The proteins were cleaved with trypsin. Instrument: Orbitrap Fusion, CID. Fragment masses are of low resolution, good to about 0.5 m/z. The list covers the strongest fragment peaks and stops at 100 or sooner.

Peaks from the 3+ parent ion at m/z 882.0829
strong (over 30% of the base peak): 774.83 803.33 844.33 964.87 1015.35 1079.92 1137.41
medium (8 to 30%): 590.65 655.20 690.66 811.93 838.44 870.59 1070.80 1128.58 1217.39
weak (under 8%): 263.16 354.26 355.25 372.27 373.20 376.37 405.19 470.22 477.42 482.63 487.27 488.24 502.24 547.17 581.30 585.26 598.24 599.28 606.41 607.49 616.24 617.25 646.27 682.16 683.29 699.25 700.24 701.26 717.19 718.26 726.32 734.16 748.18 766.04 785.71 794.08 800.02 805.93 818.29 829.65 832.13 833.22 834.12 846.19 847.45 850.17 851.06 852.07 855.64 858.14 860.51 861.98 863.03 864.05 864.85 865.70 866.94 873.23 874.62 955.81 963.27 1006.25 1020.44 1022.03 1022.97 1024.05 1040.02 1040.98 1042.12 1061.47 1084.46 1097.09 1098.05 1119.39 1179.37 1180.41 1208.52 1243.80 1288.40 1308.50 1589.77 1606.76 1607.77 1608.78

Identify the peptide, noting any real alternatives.
- NPC[+57.0215]DETYC[+57.0215]GPAAESEK[+229.1629]ETK[+229.1629] [99%]

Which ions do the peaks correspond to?
y1: 376.37
y2: 477.42
b4: 487.27
y6(2+): 590.65
y3: 606.41
y3+i: 607.49
b5: 616.24
b5+i: 617.25
y7(2+): 655.20
y8(2+): 690.66
b6-H2O: 699.25
b6-NH3: 700.24
b6-NH3+i: 701.26
b6: 717.19
b6+i: 718.26
y10(2+): 774.83
y11(2+): 803.33
y17(3+): 811.93
y18-H2O(3+) or y18-NH3(3+): 838.44
y18(3+): 844.33
y13(2+): 964.87
y14(2+): 1015.35
y15-H2O(2+) or y15-NH3(2+): 1070.80
y15(2+): 1079.92
b17(2+): 1084.46
y16(2+): 1137.41
y17(2+): 1217.39

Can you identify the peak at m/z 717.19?
Ion: b6. m/z: 717.19. Corresponds to the first 6 residues (NPCDET), charge 1+.

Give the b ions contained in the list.
b4, b5, b6 and b17.

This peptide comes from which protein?
Carboxypeptidase B (CPB1, P15086), residues 266 to 284.